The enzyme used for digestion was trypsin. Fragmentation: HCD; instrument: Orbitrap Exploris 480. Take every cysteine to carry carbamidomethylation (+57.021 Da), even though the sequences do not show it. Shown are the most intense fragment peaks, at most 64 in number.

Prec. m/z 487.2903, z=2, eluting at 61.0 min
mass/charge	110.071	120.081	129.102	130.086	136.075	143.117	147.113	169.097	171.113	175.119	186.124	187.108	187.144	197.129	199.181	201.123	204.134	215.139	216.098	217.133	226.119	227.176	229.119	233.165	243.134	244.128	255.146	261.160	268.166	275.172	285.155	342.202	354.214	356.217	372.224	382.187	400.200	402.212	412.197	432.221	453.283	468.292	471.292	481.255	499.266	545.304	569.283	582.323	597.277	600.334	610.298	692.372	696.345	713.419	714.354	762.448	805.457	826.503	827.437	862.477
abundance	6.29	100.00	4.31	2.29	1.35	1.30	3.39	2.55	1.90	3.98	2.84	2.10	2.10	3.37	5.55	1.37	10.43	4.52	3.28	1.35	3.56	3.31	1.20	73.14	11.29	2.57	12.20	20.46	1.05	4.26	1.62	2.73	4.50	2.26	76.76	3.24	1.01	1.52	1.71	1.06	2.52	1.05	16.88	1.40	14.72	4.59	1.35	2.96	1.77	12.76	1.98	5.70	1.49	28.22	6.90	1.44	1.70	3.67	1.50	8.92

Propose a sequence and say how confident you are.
{"FLLEVPAGK": "99%"}

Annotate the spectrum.
120.081 [imm(F)], 372.224 [y4], 233.165 [a2], 713.419 [y7], 261.160 [b2], 471.292 [y5], 600.334 [y6], 243.134 [int(LE)], 204.134 [y2], 199.181 [int(LL-CO)], 215.139 [int(LE-CO)], 354.214 [y4-H2O], 129.102 [y1-H2O], 275.172 [y3], 826.503 [y8], 226.119 [int(PAG)], 147.113 [y1], 197.129 [int(VP)], 227.176 [int(LL)], 582.323 [y6-H2O], 186.124 [y2-H2O], 342.202 [int(LEV)], 169.097 [int(PA)], 130.086 [y1-NH3], 356.217 [int(LLE)], 187.108 [y2-NH3], 201.123 [int(EV-CO)], 229.119 [int(EV)], 268.166 [int(VPA)]

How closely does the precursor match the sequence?
We calculate m/z 487.2895, so the error is +1.7 ppm.

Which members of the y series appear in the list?
y1, y2, y3, y4, y5, y6, y7 and y8.

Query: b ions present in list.
b2.